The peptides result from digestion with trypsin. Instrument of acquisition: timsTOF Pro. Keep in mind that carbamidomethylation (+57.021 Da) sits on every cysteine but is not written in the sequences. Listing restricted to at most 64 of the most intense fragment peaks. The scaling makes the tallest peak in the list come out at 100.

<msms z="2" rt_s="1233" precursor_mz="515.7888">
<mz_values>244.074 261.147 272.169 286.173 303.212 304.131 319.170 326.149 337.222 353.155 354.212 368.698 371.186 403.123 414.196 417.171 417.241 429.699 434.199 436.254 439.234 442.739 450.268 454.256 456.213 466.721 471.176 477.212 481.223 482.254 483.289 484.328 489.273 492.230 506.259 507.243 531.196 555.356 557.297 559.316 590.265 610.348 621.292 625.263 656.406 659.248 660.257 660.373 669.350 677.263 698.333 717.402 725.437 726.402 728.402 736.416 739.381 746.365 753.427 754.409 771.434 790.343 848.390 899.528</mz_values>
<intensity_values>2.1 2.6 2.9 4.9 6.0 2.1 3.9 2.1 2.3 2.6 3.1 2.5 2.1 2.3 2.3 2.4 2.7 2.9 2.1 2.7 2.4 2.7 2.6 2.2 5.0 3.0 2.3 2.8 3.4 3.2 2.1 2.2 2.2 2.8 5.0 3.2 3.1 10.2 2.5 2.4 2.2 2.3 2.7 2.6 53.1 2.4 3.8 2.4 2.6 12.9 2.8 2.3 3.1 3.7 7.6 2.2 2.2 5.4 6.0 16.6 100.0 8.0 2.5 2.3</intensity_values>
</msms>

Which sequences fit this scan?
MKDTALVPR
P(correct): 0.99

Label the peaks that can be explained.
y2 at 272.17, int(TAL) at 286.17, y3-NH3 at 354.21, y8++ at 450.27, y4 at 484.33, y5 at 555.36, y6 at 656.41, y7-H2O at 753.43, y7-NH3 at 754.41, y7 at 771.43, y8 at 899.53

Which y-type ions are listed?
y2, y4, y5, y6, y7 and y8.

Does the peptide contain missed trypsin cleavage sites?
Count: 1. Location: after K2.